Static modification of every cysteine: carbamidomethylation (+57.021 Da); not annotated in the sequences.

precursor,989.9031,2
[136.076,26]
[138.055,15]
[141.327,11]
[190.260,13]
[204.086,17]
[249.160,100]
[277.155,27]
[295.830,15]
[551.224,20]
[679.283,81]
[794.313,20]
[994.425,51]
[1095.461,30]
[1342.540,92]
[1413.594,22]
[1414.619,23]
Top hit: YLECASCTSLDQSCER
Assignment confidence: confident
Mods: only the fixed ones
Precursor mass error: +2.5 ppm
Explained intensity: 79%
Cleavages seen: 7 of 15
Protein: Urokinase plasminogen activator surface receptor (Plaur, P35456)
Location: 116-131
Species: Mus musculus
Precursor neutral mass: 1977.792 Da
Peak assignments:
a2: 249.16
y11: 1342.54
y5: 679.28
y8: 994.43
y9: 1095.46
b2: 277.16
imm Y: 136.08
y6: 794.31
y4: 551.22

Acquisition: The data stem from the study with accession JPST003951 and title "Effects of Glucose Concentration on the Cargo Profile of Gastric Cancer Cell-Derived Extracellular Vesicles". The specimen is from Mus musculus. Recorded for this sample: strain: GAN-KP gastric cancer cells; material: extracellular vesicles from conditioned medium. Digestion protease: trypsin. The instrument in this experiment was Q Exactive.